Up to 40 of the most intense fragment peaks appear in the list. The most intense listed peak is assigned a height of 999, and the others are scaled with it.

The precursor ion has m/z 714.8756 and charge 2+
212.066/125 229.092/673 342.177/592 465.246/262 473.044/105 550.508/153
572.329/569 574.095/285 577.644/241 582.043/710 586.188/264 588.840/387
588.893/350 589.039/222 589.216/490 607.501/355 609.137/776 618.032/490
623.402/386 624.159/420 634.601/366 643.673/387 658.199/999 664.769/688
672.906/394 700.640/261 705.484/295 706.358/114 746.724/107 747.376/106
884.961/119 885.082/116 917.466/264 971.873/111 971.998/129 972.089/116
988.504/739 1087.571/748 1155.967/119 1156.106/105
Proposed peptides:
1. NNIVALNDKNGEK (prob. 0.90)
PTMs: none; Elemental formula: C59H101N19O22; Calculated mass: 1427.7369 Da; Bonds covered: 4 of 12
Explained peaks: 212.066: b2-NH3; 229.092: b2; 342.177: b3; 706.358: prec-NH3²⁺; 917.466: y8; 988.504: y9; 1087.571: y10

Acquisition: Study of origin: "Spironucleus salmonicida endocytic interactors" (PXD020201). Organism(s): Spironucleus salmonicida. Recorded for this sample: extract: native anti-HA co-immunoprecipitation eluate. For digestion, trypsin was used. The measurements were made on Orbitrap Fusion Lumos.